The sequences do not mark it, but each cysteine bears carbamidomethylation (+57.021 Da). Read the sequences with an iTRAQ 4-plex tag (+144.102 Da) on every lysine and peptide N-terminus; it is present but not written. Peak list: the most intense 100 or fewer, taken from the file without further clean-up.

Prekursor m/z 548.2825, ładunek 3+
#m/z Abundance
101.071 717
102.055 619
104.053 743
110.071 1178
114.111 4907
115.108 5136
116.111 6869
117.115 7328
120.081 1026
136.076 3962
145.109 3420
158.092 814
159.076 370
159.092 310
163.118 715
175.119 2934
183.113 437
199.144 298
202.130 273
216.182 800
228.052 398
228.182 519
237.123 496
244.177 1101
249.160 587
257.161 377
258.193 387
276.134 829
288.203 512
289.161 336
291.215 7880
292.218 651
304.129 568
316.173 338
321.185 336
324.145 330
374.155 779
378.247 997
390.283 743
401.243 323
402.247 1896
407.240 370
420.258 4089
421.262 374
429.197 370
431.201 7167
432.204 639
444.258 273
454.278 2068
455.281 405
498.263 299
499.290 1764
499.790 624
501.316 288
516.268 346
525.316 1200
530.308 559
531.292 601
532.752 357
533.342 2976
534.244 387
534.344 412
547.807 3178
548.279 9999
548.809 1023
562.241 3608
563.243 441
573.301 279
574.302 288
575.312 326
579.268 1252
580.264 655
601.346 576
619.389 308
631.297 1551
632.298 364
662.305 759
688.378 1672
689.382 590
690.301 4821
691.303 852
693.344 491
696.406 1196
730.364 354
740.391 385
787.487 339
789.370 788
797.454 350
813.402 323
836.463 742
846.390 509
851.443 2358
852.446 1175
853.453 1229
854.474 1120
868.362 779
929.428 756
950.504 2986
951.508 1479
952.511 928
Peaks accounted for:
ion	m/z
y1	291.22
y2	420.26
y3	533.34
y4	696.41
y5	797.45
y6	854.47
b1	202.13
b2	316.17
b3	431.20
b4	562.24
b5	690.30
b6	789.37
b7	846.39
y2-H2O	402.25
y6-H2O	836.46
b8-H2O	929.43
a4	534.24
a5	662.31
internal GT	159.08
immonium Q	101.07
immonium E	102.06
immonium M	104.05
immonium Y	136.08
whole tag	145.11
reporter ion	114.11
reporter ion	115.11
reporter ion	116.11
reporter ion	117.12
y1 isotope	292.22
y2 isotope	421.26
b3 isotope	432.20
y3 isotope	534.34
b4 isotope	563.24
b5 isotope	691.30
Possible identities:
#1 GNDMQVGTYIEK | 0.99
Modified residues: only the fixed ones | Chemical formula: C65[13C]6H115N17[15N]2O23S | Calculated monoisotopic mass: 1641.8276 Da | Error: -1.2 ppm | Cleavages seen: 11 of 11 | From protein: NADH-ubiquinone oxidoreductase 75 kDa subunit, mitochondrial (Ndufs1, Q91VD9) | Residues: 201-212 | Protein's organism: Mus musculus | Neutral mass: 1641.826 Da

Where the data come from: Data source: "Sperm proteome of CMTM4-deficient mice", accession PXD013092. The sample originates from Mus musculus. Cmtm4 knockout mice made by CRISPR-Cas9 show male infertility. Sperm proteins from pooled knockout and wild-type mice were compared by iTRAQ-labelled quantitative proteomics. Sample details: material: sperm; itraq mix: Cmtm4 knockout and wild type. Proteolytic enzyme: trypsin. Data acquired on Q Exactive.